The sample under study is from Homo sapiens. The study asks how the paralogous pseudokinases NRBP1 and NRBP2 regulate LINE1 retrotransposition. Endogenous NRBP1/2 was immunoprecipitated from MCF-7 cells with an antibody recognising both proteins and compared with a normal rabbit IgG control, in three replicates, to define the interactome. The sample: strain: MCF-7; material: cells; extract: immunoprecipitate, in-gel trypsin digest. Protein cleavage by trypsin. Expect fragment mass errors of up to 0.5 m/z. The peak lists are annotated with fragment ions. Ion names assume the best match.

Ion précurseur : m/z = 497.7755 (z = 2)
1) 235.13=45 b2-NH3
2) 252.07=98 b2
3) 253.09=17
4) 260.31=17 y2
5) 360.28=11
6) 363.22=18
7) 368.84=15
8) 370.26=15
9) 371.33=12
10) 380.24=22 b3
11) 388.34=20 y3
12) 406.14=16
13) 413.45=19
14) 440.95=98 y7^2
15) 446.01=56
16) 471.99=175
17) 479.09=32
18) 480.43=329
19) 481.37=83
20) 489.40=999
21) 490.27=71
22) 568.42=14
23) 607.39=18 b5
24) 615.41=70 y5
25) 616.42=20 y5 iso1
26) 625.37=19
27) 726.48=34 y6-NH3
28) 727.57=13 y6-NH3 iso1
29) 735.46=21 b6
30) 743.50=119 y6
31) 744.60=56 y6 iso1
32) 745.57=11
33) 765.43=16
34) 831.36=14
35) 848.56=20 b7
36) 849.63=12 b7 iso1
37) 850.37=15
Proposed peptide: NHQVQQLK
Reliability: very strong, 99%
Alternative assignments: none
Modifications: none
Calculated mass: 993.5356 Da
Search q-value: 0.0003